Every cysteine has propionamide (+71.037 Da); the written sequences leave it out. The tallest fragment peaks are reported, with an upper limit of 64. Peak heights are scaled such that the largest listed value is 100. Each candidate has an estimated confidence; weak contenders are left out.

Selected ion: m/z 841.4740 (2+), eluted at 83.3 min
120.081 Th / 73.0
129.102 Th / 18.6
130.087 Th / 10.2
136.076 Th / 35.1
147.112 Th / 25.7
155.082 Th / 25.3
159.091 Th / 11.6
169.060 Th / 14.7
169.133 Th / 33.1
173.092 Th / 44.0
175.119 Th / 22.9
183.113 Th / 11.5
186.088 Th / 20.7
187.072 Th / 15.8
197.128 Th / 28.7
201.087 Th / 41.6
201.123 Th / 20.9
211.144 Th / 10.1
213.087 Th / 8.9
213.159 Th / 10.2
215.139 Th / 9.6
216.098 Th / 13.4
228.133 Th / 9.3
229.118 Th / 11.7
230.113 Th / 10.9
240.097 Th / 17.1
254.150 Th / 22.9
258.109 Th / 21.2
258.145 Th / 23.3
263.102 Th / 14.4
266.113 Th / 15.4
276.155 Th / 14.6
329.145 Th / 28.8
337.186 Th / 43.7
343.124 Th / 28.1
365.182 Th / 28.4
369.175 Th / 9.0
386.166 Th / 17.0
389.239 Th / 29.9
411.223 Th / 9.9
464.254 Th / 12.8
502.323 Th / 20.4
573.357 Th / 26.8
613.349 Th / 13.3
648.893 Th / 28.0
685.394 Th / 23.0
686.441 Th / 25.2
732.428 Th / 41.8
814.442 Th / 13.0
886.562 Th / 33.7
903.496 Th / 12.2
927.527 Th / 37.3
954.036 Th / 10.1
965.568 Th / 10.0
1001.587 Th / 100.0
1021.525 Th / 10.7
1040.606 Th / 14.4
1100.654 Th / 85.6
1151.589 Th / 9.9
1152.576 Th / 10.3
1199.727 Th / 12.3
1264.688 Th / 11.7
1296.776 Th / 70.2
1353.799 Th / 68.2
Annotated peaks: y1 +K (147.112) | y2 +E (276.155) | y3 +L (389.239) | y4 +L (502.323) | y5 +A (573.357) | y6 +L (686.441) | y8 +TV (886.562) | y9 +D (1001.587) | y10 +V (1100.654) | y11 +V (1199.727) | y12 +P (1296.776) | y12++ (648.893) | y13 +G (1353.799) | b2 +AE (201.087) | b3 +Q (329.145) | b4 +G (386.166) | y1-H2O (129.102) | y1-NH3 (130.087) | y2-H2O (258.145) | y14-H2O++ (732.428) | a2 (173.092) | int GP (155.082) | int PV-CO (169.133) | int TV-H2O (183.113) | int QG (186.088) | int PV (197.128) | int TV (201.123) | int VL (213.159) | int EQ-CO (230.113) | int EQ-H2O (240.097) | int GPV (254.150) | int EQ (258.109) | int PVVD (411.223)
Candidates:
1. AEQGPVVDTVLALLEK	0.99
Modifications: none
Monoisotopic mass: 1680.9298 Da
Precursor error: +2.2 ppm
Explained intensity: 64%
Cleavages seen: 13 of 15
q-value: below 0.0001
Protein: Carnosine synthase 1 (CARNS1, A0AAA9TNE9)
Residues: 320-335
Protein's organism: Bos taurus
Neutral mass: 1680.933 Da
Stretches of unproven order: A1-E2, T9-V10

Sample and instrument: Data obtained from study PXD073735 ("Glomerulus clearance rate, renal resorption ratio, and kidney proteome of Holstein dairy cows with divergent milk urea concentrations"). Species sampled: Bos taurus. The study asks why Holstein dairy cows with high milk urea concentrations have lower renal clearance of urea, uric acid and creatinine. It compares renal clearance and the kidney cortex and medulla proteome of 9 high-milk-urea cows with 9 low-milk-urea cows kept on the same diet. Sample conditions: strain: German Holstein; material: kidney cortex and medulla; medium: total mixed ration, 15% crude protein. Peptides were produced with trypsin as the protease. Data acquired on Q Exactive HF.